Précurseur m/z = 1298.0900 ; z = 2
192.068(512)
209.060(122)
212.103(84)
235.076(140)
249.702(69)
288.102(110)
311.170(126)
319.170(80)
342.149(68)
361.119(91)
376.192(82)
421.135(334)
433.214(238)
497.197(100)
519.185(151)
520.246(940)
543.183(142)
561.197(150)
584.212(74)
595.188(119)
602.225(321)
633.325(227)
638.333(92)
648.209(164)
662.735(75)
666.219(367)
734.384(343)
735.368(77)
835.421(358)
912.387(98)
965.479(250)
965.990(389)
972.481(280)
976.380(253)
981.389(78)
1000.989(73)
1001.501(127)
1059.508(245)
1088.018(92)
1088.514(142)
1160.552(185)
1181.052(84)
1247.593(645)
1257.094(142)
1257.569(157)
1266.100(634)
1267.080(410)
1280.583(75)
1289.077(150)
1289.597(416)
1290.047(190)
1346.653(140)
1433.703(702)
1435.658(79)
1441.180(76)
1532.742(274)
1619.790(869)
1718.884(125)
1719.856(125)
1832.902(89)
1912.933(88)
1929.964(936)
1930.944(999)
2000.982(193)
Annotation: {"y3+": 319.170, "y4+": 376.192, "y5+": 433.214, "y6+": 520.246, "y7+": 633.325, "y8+": 734.384, "y9+": 835.421, "y10+": 972.481, "y11+": 1059.508, "y12+": 1160.552, "y13+": 1247.593, "y14+": 1346.653, "y15+": 1433.703, "y16+": 1532.742, "y17+": 1619.790, "y18+": 1718.884, "y19+": 1832.902, "y20+": 1929.964, "y20++": 965.479, "y21+": 2000.982, "y21++": 1000.989, "y22++": 1088.018, "y24++": 1181.052, "b2+": 235.076, "b4+": 421.135, "b5+": 595.188, "b6+": 666.219, "b9+": 976.380, "y20-NH3+": 1912.933, "b6-CH4SO+": 602.225, "b6-H2O+": 648.209, "b9-CH4SO+": 912.387, "p-H2O++": 1289.077, "int(PN)": 212.103, "int(PNV)": 311.170, "y20++ iso1": 965.990, "y22++ iso1": 1088.514}
Candidate: M(+15.99)SGEC(+71.04)APNVSVSVSTSHTTISGGGSR, probability 99%
PTMs: oxidation on M1 and propionamide on C5
Molecular formula: C102H171N33O42S2
Calculated mass: 2594.1701 Da
Precursor error: -1.8 ppm
Intensity explained: 66%
Bond coverage: 21 of 25
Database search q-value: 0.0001
Protein match: Keratin, type II cytoskeletal 1 (KRT1, P04264)
Protein's organism: Homo sapiens
Observed mass: 2594.165 Da

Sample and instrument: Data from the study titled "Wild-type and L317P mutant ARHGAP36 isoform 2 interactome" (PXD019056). The sample was taken from Mus musculus. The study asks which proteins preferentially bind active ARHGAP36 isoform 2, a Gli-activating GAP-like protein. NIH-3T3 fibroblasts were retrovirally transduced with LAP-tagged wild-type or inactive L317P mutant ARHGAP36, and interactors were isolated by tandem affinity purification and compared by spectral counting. Recorded for this sample: strain: NIH-3T3; material: fibroblast cells; treatment: retroviral transduction of ARHGAP36-LAP; time: 24 hours after transduction; medium: DMEM with 10% calf serum; extract: LAP tandem affinity purification (anti-GFP and S-protein beads), on-bead digest. The protein sample was treated with trypsin for digestion.